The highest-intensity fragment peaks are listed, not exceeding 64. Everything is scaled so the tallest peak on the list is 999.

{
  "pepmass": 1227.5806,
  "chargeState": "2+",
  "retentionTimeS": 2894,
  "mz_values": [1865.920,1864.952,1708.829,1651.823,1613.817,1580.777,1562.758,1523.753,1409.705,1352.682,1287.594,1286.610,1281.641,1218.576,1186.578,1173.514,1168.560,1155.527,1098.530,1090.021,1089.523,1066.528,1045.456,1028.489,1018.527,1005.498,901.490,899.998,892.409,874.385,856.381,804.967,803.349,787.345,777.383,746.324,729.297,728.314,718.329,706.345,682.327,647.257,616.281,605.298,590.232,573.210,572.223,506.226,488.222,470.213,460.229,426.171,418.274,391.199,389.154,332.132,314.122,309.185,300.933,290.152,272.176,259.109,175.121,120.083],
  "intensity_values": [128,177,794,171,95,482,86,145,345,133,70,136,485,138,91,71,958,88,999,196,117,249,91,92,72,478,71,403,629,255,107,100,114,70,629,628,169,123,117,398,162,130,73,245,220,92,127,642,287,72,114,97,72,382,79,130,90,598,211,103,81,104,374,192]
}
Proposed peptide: SGNPSM[+15.9949]GVGAGNGAIYLDATVDTDR (prob. 0.99)
Mods: oxidation on M6
Intensity explained: 82%
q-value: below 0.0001
Measured neutral mass: 2453.147 Da
Stretches of unproven order: S1-N3, P4-M6
Ion assignments: 175.121: y_1, 259.109: b_3, 290.152: y_2, 314.122: PSM[+15.9949]-H2O internal, 332.132: PSM[+15.9949] internal, 389.154: PSM[+15.9949]G internal, 391.199: y_3, 426.171: b_5-NH3, 488.222: y_4-H2O, 506.226: y_4, 572.223: b_6-H2O, 573.210: b_6-NH3, 590.232: b_6, 605.298: y_5, 647.257: b_7, 682.327: b_8-CH4SO, 706.345: y_6, 718.329: a_8, 728.314: b_8-H2O, 729.297: b_8-NH3, 746.324: b_8, 777.383: y_7, 803.349: b_9, 856.381: b_10-H2O, 874.385: b_10, 892.409: y_8, 1005.498: y_9, 1045.456: b_12, 1066.528: y_22-CH4SO++, 1089.523: y_22-H2O++, 1090.021: y_22-NH3++, 1098.530: y_22++, 1168.560: y_10, 1173.514: b_14, 1218.576: p-H2O++, 1281.641: y_11, 1286.610: b_15, 1352.682: y_12, 1409.705: y_13, 1523.753: y_14, 1562.758: y_15-H2O, 1580.777: y_15, 1651.823: y_16, 1708.829: y_17, 1864.952: y_19

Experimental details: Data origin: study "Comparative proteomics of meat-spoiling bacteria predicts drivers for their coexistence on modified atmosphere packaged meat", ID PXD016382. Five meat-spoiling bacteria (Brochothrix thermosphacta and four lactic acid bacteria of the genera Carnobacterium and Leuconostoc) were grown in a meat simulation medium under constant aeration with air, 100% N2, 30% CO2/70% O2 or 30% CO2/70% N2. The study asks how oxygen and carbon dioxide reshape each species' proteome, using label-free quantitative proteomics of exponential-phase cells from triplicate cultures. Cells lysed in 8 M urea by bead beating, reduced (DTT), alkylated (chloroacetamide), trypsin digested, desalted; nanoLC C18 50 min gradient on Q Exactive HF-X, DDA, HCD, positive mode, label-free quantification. Recorded for this sample: material: bacterial cells; medium: meat simulation medium; time: exponential growth phase. The enzyme used for digestion was trypsin. Spectra from Q Exactive HF-X, fragmentation method HCD.